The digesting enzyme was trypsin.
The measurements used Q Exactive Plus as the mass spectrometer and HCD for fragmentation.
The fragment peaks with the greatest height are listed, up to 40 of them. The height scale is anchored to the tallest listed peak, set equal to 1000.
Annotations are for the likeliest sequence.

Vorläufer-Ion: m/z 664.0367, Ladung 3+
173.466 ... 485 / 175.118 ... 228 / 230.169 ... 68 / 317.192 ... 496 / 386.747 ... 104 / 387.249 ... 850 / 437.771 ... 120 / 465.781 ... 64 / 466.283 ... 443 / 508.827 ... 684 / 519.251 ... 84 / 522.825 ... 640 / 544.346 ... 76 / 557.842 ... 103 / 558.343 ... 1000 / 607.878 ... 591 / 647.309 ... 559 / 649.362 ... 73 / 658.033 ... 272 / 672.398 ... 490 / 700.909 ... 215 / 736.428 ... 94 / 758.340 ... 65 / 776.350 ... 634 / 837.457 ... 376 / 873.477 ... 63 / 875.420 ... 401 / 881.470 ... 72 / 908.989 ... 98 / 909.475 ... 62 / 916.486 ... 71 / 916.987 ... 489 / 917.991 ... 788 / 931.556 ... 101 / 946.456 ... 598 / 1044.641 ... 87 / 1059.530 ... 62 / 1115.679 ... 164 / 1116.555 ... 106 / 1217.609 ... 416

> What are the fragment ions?
  558.343 b7++
  387.249 b3++
  522.825 b6++
  776.350 y8
  946.456 y10
  607.878 b8++
  647.309 y7
  317.192 y3
  672.398 b9++
  466.283 b5++
  1217.609 y13
  875.420 y9
  837.457 b13++
  658.033 precursor-H2O+++
  175.118 y1
  700.909 b10++
  1115.679 b7
  437.771 b4++
  1116.555 y12
  931.556 b5
  736.428 b11++
  1044.641 b6
  519.251 y5
  230.169 intact tag
  758.340 y8-H2O
  1059.530 y11

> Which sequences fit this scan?
* [+229.1629]-K[+229.1629]ADTGIAVEGASDAAR (99%)